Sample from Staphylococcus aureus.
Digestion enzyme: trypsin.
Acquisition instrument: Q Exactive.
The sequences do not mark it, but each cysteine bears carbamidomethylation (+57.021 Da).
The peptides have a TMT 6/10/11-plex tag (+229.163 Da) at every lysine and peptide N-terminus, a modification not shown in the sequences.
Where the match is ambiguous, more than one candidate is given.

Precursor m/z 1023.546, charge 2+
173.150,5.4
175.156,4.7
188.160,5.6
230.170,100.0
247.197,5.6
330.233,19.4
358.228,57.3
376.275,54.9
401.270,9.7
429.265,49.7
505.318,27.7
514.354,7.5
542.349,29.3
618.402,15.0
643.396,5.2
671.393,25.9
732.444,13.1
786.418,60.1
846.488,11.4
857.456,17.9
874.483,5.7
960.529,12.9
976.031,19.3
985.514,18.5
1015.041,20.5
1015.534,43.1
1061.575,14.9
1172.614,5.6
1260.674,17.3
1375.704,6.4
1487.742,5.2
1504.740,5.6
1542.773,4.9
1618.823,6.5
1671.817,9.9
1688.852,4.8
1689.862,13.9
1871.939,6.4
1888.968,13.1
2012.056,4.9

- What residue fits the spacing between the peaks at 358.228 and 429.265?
  Observed 71.037, residue mass 71.037, matched to alanine (A).

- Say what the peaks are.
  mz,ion
376.275,y1
505.318,y2
618.402,y3
732.444,y4
846.488,y5
960.529,y6
1061.575,y7
1260.674,y9
1375.704,y10
1504.740,y11
1688.852,y13
358.228,b1
429.265,b2
542.349,b3
671.393,b4
786.418,b5
857.456,b6
985.514,b7
1172.614,y8-NH3
330.233,a1
401.270,a2
514.354,a3
643.396,a4
1015.041,p-NH3^2
230.170,cleaved tag
1015.534,p-NH3^2 M+1

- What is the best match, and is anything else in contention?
  QALEDAQTNNNLEK 99%

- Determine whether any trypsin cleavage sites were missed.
  Missed sites: 0.

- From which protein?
  Chaperone protein ClpB (clpB, Q99VB5), residues 483 to 496.

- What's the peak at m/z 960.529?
  m/z 960.529: y6, the last 6 residues (NNNLEK), charge 1+.